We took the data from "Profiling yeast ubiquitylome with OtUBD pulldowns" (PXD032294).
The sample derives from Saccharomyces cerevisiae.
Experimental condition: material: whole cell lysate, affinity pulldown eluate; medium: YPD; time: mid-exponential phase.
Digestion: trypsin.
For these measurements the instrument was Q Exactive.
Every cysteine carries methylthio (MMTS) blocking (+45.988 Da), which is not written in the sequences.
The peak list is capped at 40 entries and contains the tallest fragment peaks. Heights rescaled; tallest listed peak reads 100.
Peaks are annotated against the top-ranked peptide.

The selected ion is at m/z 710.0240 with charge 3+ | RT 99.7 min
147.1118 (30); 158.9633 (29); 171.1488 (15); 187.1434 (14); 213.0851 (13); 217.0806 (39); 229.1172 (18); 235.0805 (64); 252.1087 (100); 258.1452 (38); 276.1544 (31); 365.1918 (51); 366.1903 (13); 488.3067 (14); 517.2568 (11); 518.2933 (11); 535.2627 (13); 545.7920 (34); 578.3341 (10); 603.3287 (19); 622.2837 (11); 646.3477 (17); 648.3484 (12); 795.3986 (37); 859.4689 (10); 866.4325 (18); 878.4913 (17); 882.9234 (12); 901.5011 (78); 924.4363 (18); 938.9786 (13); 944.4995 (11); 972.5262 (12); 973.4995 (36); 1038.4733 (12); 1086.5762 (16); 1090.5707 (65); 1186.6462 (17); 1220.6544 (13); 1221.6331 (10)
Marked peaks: 147.1118 -> y1 +K, 276.1544 -> y2 +E, 488.3067 -> y4 +VI, 603.3287 -> y5 +D, 878.4913 -> y7 +FK, 1090.5707 -> y9 +PD, 545.7920 -> y9++, 938.9786 -> y16++, 252.1087 -> b2 +NH, 365.1918 -> b3 +L, 795.3986 -> b7, 924.4363 -> b8 +E, 1038.4733 -> b9 +N, 258.1452 -> y2-H2O, 235.0805 -> b2-NH3, 535.2627 -> b5-H2O, 648.3484 -> b6-H2O, 213.0851 -> int(PD)
Putative peptide: NHLSTLEENPDFKDVIEK (prob. 99%)
Formula: C93H146N24O33 | Intensity explained: 58% | Bond coverage: 10 of 17 | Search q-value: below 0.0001 | Protein match: Monoacylglycerol lipase (MGL2, Q03649) | Protein positions: 294-311 | Organism: Saccharomyces cerevisiae | Order not shown by the fragments: N1-H2, S4-E7, P10-D11, F12-K13, V15-I16